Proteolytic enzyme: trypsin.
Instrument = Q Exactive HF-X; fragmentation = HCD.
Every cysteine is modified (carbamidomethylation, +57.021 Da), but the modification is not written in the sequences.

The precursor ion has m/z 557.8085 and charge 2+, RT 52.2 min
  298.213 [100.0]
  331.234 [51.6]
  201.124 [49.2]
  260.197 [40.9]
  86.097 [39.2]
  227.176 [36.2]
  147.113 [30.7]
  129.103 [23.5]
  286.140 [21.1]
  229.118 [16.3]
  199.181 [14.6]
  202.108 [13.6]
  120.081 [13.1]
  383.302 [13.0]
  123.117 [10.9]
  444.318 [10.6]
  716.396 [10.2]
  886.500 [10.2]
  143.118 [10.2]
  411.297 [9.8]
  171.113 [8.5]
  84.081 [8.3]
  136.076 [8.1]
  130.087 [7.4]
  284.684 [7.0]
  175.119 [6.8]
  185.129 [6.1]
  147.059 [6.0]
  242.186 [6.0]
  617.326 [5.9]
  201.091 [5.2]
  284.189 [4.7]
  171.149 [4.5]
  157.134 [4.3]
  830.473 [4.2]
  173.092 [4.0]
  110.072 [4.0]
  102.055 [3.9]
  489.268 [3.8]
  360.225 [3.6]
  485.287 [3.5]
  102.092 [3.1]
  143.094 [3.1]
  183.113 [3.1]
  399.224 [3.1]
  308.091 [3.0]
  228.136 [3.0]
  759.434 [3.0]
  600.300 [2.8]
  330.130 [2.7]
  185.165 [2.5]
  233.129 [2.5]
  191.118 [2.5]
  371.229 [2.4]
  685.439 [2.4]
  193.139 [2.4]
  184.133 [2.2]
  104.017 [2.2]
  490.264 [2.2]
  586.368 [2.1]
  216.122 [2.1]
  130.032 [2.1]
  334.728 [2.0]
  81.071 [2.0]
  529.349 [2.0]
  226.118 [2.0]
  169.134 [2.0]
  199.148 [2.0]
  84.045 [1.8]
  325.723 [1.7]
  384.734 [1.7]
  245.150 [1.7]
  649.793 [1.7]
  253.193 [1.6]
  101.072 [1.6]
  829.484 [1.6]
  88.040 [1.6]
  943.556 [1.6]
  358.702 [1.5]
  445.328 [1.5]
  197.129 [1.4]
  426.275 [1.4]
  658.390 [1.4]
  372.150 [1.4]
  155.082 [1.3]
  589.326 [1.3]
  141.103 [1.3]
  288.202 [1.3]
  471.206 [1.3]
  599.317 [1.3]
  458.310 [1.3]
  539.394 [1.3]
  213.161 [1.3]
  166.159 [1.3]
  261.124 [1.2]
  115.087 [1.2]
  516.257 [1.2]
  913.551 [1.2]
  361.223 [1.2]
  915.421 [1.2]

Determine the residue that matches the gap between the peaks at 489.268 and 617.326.
Gap: 128.058 | Match: glutamine (Q) | Residue mass: 128.059

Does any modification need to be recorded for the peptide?
Negative.

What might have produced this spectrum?
1) DLGLVQENVK	very strong, 99%

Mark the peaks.
y1 +K = 147.113, y3 +NV = 360.225, y4 +E = 489.268, y5 +Q = 617.326, y6 +V = 716.396, y6++ = 358.702, y7 +L = 829.484, y8 +G = 886.500, b2 +DL = 229.118, b3 +G = 286.140, b4 +L = 399.224, y1-H2O = 129.103, y1-NH3 = 130.087, y5-H2O = 599.317, y5-NH3 = 600.300, a1 = 88.040, a2 = 201.124, a4 = 371.229, internal-QEN = 372.150, imm(E-H2O) = 84.045, imm(K-NH3) = 84.081, imm(L/I) = 86.097, imm(Q) = 101.072, imm(E) = 102.055

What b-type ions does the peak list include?
b2, b3 and b4.